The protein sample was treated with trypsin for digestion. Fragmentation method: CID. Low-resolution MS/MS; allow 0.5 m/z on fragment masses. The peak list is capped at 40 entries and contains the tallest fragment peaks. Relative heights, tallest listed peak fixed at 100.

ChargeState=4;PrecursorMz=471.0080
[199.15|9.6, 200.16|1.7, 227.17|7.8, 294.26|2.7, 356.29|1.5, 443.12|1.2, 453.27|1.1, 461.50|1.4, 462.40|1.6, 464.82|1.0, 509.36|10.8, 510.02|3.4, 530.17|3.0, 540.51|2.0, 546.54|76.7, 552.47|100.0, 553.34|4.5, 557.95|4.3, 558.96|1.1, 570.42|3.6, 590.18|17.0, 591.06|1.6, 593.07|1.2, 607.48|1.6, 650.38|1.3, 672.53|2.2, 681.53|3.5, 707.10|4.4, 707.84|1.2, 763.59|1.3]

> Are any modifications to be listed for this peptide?
No, none to report.

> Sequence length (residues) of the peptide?
Number of residues: 16.

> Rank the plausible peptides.
* LLEIAQVPKDHVDEFK 0.99

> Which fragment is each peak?
199.15 a2, 227.17 b2, 294.26 y2, 509.36 y8++, 530.17 b14+++, 552.47 y14+++, 557.95 y9++, 590.18 y15+++, 672.53 b12++, 707.10 y12++

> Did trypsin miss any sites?
The sequence shows 1: after K9.

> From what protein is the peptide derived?
UTP--glucose-1-phosphate uridylyltransferase (A0A8W8ICT5), residues 749 to 764; number of other genes with the same peptide: 4.

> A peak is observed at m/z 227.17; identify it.
The peak at m/z 227.17 comes from b2, that is, the first 2 residues (LL), charge 1+.